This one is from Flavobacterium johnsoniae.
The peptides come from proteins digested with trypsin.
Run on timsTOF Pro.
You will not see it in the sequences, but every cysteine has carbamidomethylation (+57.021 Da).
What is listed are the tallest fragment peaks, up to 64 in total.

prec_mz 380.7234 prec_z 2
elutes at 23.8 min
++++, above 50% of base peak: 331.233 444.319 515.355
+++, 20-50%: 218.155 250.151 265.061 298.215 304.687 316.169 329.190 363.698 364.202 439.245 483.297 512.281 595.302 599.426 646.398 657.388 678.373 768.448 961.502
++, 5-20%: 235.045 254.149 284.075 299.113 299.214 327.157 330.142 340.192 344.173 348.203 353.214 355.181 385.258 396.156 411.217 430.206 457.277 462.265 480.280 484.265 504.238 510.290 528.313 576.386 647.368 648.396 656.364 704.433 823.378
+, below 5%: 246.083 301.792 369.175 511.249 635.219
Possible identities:
  NMALIAK (confidence 95%)
PTMs: none; Mass error: +1.2 ppm; Matched intensity: 29%; Bonds covered: 4 of 6; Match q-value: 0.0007; Order not shown by the fragments: I5-K7
Fragment matches: 298.215 -> int. ALI; 299.113 -> b3-H2O; 316.169 -> int. MAL; 331.233 -> y3; 430.206 -> b4; 444.319 -> y4; 515.355 -> y5; 646.398 -> y6